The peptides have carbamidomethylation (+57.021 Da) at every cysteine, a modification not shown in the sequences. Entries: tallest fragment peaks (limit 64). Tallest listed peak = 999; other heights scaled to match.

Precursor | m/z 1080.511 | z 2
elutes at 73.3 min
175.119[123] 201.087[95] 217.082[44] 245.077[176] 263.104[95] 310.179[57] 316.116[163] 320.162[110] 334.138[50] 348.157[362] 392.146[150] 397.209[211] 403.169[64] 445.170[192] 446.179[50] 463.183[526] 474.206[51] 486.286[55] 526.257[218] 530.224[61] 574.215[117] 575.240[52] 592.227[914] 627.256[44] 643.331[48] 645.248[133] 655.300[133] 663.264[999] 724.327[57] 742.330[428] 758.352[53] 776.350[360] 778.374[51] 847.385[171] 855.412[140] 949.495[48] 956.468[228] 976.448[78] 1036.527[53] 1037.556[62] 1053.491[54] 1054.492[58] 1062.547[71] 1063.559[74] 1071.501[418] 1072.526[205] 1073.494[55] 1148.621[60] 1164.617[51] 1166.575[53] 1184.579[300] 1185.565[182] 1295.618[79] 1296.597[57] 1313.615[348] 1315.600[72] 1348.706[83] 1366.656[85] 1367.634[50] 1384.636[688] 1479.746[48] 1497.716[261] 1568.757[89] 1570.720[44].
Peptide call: [Formyl]-TAFDEAIAELDTLSEESYK 90%
Modifications: formylation on the N-terminus
Theoretical neutral mass: 2158.9794 Da
Matched intensity: 82%
Taxon: Homo sapiens
Observed mass: 2159.007 Da
Matched peaks:
175.119[123][n/a] 201.087[95][b2+] 217.082[44][internal DT] 245.077[176][internal DE] 263.104[95][internal FD] 310.179[57][y2+] 316.116[163][internal DEA] 320.162[110][a3+] 334.138[50][n/a] 348.157[362][b3+] 392.146[150][internal FDE] 397.209[211][y3+] 403.169[64][n/a] 445.170[192][b4-H2O+] 446.179[50][n/a] 463.183[526][b4+] 474.206[51][n/a] 486.286[55][n/a] 526.257[218][y4+] 530.224[61][n/a] 574.215[117][b5-H2O+] 575.240[52][n/a] 592.227[914][b5+] 627.256[44][n/a] 643.331[48][n/a] 645.248[133][b6-H2O+] 655.300[133][y5+] 663.264[999][b6+] 724.327[57][y6-H2O+] 742.330[428][y6+] 758.352[53][n/a] 776.350[360][b7+] 778.374[51][n/a] 847.385[171][b8+] 855.412[140][y7+] 949.495[48][n/a] 956.468[228][y8+] 976.448[78][n/a] 1036.527[53][n/a] 1037.556[62][n/a] 1053.491[54][y9-H2O+] 1054.492[58][y9-H2O+ isotope] 1062.547[71][n/a] 1063.559[74][n/a] 1071.501[418][y9+] 1072.526[205][n/a] 1073.494[55][n/a] 1148.621[60][n/a] 1164.617[51][n/a] 1166.575[53][y10-H2O+] 1184.579[300][y10+] 1185.565[182][n/a] 1295.618[79][y11-H2O+] 1296.597[57][y11-NH3+] 1313.615[348][y11+] 1315.600[72][n/a] 1348.706[83][n/a] 1366.656[85][y12-H2O+] 1367.634[50][y12-NH3+] 1384.636[688][y12+] 1479.746[48][y13-H2O+] 1497.716[261][y13+] 1568.757[89][y14+] 1570.720[44][n/a].

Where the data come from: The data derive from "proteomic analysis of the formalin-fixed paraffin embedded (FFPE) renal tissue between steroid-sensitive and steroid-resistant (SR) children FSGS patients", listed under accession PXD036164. The sample was taken from Homo sapiens. Sample conditions: material: kidney biopsy, formalin-fixed paraffin-embedded; clinical group: focal segmental glomerulosclerosis (children). The digesting enzyme was trypsin. Instrument: Q Exactive HF (fragmentation by HCD).